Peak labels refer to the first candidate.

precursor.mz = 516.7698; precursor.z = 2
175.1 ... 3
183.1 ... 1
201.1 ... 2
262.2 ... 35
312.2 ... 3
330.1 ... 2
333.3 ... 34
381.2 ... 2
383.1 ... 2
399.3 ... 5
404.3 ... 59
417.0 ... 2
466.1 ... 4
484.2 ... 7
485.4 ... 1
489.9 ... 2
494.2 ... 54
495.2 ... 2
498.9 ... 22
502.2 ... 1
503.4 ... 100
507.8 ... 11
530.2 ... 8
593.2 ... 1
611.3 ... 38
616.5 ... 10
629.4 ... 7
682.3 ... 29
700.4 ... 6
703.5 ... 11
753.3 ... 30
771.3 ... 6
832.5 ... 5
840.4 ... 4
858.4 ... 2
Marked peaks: y(1) = 175.1, b(2)-H2O = 183.1, b(2) = 201.1, y(2) = 262.2, b(3)-H2O = 312.2, b(3) = 330.1, y(3) = 333.3, b(4)-H2O = 399.3, y(4) = 404.3, y(8)²⁺ = 417.0, y(5) = 503.4, parent-H2O²⁺ = 507.8, b(5) = 530.2, y(6) = 616.5, b(6) = 629.4, b(7)-H2O = 682.3, b(7) = 700.4, y(7) = 703.5, b(8) = 771.3, y(8) = 832.5, b(9)-H2O = 840.4, b(9) = 858.4
Candidate: EAESIVAASR, 0.99
Precursor error: +0.3 ppm
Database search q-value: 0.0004
Neutral mass: 1031.525 Da

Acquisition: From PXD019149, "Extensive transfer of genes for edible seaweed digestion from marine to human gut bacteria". The analysed material came from Bacteroides thetaiotaomicron. Conditions of this sample: strain: 3731. Proteins were cut into peptides with trypsin. Fragmentation by CID; spectra measured on LTQ Orbitrap Classic. Low-resolution MS/MS; allow 0.5 m/z on fragment masses.